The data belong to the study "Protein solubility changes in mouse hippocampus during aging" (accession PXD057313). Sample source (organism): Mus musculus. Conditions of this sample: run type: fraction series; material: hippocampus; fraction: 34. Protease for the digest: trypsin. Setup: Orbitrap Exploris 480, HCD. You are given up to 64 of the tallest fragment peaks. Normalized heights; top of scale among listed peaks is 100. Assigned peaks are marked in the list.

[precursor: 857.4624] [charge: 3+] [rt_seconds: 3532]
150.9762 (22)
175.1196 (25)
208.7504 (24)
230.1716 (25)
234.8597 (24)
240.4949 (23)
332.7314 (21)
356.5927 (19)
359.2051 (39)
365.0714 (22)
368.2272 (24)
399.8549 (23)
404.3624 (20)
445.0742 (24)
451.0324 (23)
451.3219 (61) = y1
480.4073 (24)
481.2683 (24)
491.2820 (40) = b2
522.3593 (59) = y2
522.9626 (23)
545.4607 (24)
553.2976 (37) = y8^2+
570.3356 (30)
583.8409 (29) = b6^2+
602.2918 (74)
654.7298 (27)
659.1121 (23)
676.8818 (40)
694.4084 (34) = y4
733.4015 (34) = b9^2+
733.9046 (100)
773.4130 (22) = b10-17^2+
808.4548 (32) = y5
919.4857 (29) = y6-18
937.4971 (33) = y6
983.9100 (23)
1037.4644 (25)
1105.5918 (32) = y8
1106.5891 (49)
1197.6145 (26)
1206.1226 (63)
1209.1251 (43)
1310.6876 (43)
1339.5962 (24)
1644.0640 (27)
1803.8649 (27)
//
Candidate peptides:
1. [TMTpro]-ADAGK[TMTpro]DANNPAENGDAK[TMTpro], 99%
PTMs: a TMTpro tag on the N-terminus, a TMTpro tag on K5 and a TMTpro tag on K17
Error: +3.9 ppm
Explained intensity: 29%
Bond coverage: 8 of 16
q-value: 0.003
Protein match: Non-histone chromosomal protein HMG-17 (Hmgn2, P09602)
Species: Mus musculus
Observed mass: 2569.365 Da
Residues whose order the peaks leave open: A1-D2, A3-D6, A7-N9, P10-A11, G14-D15